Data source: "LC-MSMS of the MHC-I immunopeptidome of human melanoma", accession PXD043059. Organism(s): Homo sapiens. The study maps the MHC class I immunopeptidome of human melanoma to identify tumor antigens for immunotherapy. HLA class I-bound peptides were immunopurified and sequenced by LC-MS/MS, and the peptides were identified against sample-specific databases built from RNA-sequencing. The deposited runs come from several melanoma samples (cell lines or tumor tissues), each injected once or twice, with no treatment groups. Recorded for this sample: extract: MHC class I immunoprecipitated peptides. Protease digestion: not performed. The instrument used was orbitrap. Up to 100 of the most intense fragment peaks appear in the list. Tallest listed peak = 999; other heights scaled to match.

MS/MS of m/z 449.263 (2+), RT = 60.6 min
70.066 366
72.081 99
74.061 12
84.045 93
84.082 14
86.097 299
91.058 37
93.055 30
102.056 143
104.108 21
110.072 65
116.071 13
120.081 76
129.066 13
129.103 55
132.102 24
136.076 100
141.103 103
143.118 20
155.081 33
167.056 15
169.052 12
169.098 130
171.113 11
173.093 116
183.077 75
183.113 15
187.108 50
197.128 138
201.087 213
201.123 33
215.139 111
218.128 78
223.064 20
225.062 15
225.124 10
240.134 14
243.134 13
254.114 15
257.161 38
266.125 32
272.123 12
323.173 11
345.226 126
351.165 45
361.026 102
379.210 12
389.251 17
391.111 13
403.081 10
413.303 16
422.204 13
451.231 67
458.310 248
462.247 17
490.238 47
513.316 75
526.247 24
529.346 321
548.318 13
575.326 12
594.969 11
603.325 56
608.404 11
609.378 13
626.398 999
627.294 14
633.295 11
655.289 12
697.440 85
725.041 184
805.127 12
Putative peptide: EAAPALGRL
Conf.: 99%
Other candidates: none
Modified residues: none
Formula: C39H68N12O12
Monoisotopic mass: 896.5080 Da
Bond coverage: 6 of 8
Protein match: Semaphorin-3B (SEMA3B, Q13214)
Location: 252-260
Interpreted peaks:
- 70.066: Imm-P
- 84.045: Imm-E-H2O
- 86.097: Imm-L/I
- 102.056: a1
- 132.102: y1
- 141.103: internal AP-CO
- 143.118: internal LG-CO
- 169.098: internal AP
- 171.113: internal LG
- 173.093: a2
- 183.077: b2-H2O
- 201.087: b2
- 240.134: internal AAP
- 254.114: b3-H2O
- 272.123: b3
- 345.226: y3
- 351.165: b4-H2O
- 422.204: b5-H2O
- 458.310: y4
- 529.346: y5
- 609.378: y6-NH3
- 626.398: y6
- 697.440: y7